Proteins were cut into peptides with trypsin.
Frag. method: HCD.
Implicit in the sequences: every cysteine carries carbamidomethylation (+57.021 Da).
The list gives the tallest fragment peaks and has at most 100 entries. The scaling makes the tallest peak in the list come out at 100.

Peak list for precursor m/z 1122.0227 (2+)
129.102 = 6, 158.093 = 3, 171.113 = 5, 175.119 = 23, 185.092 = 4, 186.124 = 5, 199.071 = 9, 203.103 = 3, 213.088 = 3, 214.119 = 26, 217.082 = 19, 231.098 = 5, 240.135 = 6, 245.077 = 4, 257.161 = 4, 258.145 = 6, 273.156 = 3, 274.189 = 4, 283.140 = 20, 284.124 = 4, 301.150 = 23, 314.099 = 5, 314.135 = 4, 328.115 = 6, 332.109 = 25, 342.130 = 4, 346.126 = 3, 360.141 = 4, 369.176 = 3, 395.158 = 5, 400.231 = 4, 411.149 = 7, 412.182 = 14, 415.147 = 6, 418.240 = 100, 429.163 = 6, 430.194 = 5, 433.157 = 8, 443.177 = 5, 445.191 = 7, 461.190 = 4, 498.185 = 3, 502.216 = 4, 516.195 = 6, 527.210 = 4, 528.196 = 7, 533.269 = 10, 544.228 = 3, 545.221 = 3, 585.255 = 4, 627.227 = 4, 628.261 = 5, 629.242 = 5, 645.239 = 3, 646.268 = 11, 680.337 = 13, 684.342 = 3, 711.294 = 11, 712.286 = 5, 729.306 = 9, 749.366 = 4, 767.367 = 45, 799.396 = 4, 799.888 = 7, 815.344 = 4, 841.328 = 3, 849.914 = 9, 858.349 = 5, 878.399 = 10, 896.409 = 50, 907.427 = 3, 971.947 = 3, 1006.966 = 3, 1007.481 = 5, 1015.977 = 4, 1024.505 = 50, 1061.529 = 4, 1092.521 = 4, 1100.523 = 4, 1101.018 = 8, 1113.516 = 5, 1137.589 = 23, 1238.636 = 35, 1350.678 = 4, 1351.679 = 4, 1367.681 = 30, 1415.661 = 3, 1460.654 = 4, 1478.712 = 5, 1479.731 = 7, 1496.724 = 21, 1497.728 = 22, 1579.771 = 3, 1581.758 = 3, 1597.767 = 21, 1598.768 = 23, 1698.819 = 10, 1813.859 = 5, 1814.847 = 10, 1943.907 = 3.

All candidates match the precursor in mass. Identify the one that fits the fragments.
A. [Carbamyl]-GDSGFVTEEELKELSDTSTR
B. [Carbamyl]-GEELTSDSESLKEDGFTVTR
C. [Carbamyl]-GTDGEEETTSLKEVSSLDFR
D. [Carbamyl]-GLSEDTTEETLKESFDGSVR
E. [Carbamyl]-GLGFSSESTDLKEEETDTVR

Final answer: D, [Carbamyl]-GLSEDTTEETLKESFDGSVR.

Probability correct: 99%
Fragment ions: 175.119 y1, 274.189 y2, 418.240 y4, 533.269 y5, 680.337 y6, 767.367 y7, 896.409 y8, 1024.505 y9, 1137.589 y10, 1238.636 y11, 1367.681 y12, 684.342 y12++, 1496.724 y13, 1597.767 y14, 799.396 y14++, 1698.819 y15, 849.914 y15++, 1813.859 y16, 907.427 y16++, 971.947 y17++, 214.119 b2, 301.150 b3, 430.194 b4, 545.221 b5, 646.268 b6, 158.093 y1-NH3, 257.161 y2-NH3, 400.231 y4-H2O, 749.366 y7-H2O, 878.399 y8-H2O, 1007.481 y9-NH3, 1478.712 y13-H2O, 1579.771 y14-H2O, 283.140 b3-H2O, 412.182 b4-H2O, 527.210 b5-H2O, 628.261 b6-H2O, 729.306 b7-H2O, 858.349 b8-H2O, 186.124 a2, 273.156 a3, 1113.516 prec-NH3++, 185.092 internal-TT-H2O, 199.071 internal-SE-H2O, 203.103 internal-TT, 213.088 internal-TE-H2O, 217.082 internal-SE, 231.098 internal-TE, 240.135 internal-KE-H2O, 245.077 internal-ED, 258.145 internal-KE, 314.099 internal-SED-H2O, 328.115 internal-EDT-H2O, 332.109 internal-SED, 342.130 internal-TEE-H2O, 346.126 internal-EDT, 360.141 internal-TEE, 433.157 internal-SEDT, 445.191 internal-LSED, 461.190 internal-TTEE, 1497.728 y13 isotope, 1598.768 y14 isotope, 1814.847 y16 isotope